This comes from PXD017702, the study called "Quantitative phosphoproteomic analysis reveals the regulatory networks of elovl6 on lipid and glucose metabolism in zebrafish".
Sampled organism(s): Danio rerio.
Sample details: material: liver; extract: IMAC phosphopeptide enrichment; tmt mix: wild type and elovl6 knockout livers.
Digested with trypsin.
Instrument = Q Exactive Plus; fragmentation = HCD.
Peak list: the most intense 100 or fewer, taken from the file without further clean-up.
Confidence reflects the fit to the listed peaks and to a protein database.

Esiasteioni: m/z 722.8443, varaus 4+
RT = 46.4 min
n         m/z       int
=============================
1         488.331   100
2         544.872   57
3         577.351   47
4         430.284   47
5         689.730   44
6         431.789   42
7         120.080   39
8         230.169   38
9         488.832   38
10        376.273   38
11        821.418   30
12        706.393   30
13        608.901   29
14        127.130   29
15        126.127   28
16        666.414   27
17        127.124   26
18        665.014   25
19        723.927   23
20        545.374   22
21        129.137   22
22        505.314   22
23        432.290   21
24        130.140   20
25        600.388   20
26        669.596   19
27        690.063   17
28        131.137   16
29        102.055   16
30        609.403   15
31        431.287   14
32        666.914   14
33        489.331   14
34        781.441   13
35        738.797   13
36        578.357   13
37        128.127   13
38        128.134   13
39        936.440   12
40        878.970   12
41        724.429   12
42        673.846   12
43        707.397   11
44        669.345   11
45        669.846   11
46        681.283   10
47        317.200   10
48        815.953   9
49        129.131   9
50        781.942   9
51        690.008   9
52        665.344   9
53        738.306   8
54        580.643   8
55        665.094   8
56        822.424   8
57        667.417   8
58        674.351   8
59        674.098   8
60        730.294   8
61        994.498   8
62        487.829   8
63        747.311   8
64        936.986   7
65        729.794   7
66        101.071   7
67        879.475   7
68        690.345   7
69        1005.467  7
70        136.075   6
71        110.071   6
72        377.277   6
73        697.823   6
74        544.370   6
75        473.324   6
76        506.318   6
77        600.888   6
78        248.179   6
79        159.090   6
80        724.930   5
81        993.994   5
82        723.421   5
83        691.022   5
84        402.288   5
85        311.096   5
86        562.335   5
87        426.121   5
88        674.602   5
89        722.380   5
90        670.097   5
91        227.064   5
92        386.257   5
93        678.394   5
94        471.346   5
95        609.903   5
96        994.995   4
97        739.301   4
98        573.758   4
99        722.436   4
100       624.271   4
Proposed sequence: [TMT6plex]-SLFEDDS[Phospho]GS[Phospho]DDDQILK[TMT6plex]EK[TMT6plex]
Reliability: 99%
PTMs: a TMT 6/10/11-plex tag on the N-terminus, phosphorylation on S7, phosphorylation on S9, a TMT 6/10/11-plex tag on K16 and a TMT 6/10/11-plex tag on K18 | Chemical formula: C109[13C]12H195N24[15N]3O49P2 | Precursor mass error: +3.3 ppm | Explained intensity: 70% | Backbone bonds with an ion: 14 of 17 | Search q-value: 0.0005 | Protein: Nucleolar protein 8 (nol8, A0A8M2BLC0) | Protein positions: 864-881 | Measured neutral mass: 2887.348 Da | Order not fixed by the main ion series: S7-S9
Ions assigned:
mz,ion
101.071,imm(Q)
102.055,imm(E)
120.080,imm(F)
126.127,tag reporter
127.124,tag reporter
127.130,tag reporter
128.127,tag reporter
128.134,tag reporter
129.131,tag reporter
129.137,tag reporter
130.140,tag reporter
131.137,tag reporter
230.169,tag ion
317.200,b1+
376.273,y1+
377.277,y1+ 13C
402.288,a2+
430.284,b2+
431.287,b2+ 13C
431.789,y3++
432.290,y3++ 13C
471.346,int(LK[TMT6plex])
488.331,y4++
488.832,y4++ 13C
489.331,y4++ 13C2
505.314,y2+
506.318,y2+ 13C
544.872,y5++
545.374,y5++ 13C
577.351,b3+
578.357,b3+ 13C
600.388,y6-NH3++
600.888,y6-NH3++ 13C
608.901,y6++
609.403,y6++ 13C
609.903,y6++ 13C2
666.414,y7++
666.914,y7++ 13C
667.417,y7++ 13C2
678.394,a4+
706.393,b4+
707.397,b4+ 13C
781.441,y9++
781.942,y9++ 13C
815.953,y10-H3PO4++
821.418,b5+
822.424,b5+ 13C
936.440,b6+
1005.467,b7-H3PO4+